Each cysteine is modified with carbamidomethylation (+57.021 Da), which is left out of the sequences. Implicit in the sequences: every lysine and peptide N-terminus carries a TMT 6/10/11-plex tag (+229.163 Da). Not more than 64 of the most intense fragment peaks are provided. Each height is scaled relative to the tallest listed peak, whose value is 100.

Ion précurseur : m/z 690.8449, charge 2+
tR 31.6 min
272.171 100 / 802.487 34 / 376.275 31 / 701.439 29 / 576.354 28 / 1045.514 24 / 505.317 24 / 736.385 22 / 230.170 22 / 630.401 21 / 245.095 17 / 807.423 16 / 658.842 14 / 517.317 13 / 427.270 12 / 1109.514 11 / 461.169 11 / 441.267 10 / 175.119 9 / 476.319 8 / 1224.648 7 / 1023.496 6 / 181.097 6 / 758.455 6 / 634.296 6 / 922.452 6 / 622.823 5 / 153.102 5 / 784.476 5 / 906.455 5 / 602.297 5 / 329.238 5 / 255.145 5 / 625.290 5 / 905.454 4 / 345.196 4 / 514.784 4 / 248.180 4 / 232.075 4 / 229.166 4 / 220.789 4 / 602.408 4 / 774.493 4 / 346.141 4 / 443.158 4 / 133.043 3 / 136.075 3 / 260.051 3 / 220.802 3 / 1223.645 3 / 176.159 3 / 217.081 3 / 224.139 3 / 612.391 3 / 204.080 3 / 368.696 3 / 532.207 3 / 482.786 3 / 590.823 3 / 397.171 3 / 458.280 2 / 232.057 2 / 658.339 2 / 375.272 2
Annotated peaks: y1 (175.12), cleaved tag (230.17), y2-NH3 (255.15), y2 (272.17), b1 (345.20), b2 (458.28), parent-CH4SO^2+ (658.84), b7-CH4SO (1045.51), b7 (1109.51)
Best hit: DLFNM[+15.9949]QDPR
Reliability: fairly confident
Mods: oxidation on M5; Theoretical neutral mass: 1379.6706 Da; Share of listed intensity explained: 30%; Backbone bonds with an ion: 4 of 8; Taxon: Oceanidesulfovibrio marinus; Measured neutral mass: 1379.675 Da

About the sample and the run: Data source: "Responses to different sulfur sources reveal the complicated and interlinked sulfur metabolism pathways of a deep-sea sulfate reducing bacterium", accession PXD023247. This sample is of Oceanidesulfovibrio marinus origin. The sample: run type: fraction series; strain: CS1; material: cells. Proteins were proteolysed with trypsin. MS instrument: Q Exactive Plus | fragmentation: HCD.